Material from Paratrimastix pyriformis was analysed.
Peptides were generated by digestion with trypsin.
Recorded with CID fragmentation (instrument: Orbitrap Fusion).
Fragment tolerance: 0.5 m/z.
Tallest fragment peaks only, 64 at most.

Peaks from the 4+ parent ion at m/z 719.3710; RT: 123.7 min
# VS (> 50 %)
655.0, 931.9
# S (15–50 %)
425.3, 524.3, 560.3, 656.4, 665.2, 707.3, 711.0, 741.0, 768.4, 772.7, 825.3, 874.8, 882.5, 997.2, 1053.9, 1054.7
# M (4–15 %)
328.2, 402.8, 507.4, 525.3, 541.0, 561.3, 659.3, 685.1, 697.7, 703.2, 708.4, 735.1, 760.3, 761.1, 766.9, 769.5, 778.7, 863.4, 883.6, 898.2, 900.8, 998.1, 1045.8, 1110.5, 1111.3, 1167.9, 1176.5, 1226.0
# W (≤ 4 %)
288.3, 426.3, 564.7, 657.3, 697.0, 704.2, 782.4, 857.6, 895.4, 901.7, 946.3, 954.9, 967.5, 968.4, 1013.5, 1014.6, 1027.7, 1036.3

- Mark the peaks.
  931.9 b15++; 874.8 b14++; 524.3 y4; 825.3 b13++; 772.7 y19+++; 1053.9 b17++; 997.2 b16++; 560.3 b4; 882.5 y7; 768.4 y6; 707.3 b5; 425.3 y3; 863.4 b21+++; 883.6 y7 isotope; 769.5 y6 isotope; 708.4 b5 isotope; 525.3 y4 isotope; 561.3 b4 isotope; 760.3 b12++; 328.2 y5++; 967.5 b7; 1013.5 y8; 426.3 y3 isotope; 288.3 y2

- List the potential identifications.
  (tmt)-TGGDFPYLARPDEVNMNIMVHLR
Posterior probability: 99%